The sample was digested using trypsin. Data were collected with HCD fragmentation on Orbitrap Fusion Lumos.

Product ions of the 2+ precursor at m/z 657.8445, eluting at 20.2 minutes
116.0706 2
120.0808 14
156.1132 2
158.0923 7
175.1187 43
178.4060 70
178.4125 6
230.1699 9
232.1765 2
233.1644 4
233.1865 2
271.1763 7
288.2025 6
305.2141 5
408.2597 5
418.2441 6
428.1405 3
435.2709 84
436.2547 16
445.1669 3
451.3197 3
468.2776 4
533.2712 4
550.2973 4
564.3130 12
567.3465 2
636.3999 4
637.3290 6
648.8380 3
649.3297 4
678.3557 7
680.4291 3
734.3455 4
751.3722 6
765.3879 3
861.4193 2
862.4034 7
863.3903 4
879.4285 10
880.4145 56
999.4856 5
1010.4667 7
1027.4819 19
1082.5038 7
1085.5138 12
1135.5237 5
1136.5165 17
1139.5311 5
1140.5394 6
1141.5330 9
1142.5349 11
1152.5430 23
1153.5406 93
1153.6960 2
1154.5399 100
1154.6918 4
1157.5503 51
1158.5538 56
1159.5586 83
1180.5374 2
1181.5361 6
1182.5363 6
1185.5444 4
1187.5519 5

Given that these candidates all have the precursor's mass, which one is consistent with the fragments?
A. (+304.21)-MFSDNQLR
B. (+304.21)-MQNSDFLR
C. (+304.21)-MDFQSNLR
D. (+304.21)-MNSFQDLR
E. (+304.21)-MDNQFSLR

Option B, (+304.21)-MQNSDFLR. How many b and y ions match? 5 for A, 13 for B, 5 for C, 9 for D and 5 for E.

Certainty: confident
Peaks accounted for:
120.0808	imm F
158.0923	y1-NH3
175.1187	y1
271.1763	y2-NH3
288.2025	y2
305.2141	tag ion
408.2597	a1
418.2441	y3-NH3
435.2709	y3
436.2547	b1
445.1669	internal QNSD
533.2712	y4-NH3
550.2973	y4
564.3130	b2
637.3290	y5
648.8380	p-H2O++
649.3297	p-NH3++
678.3557	b3
734.3455	y6-NH3
751.3722	y6
765.3879	b4
861.4193	y7-H2O
862.4034	b5-H2O
863.3903	b5-NH3
879.4285	y7
880.4145	b5
999.4856	a6
1027.4819	b6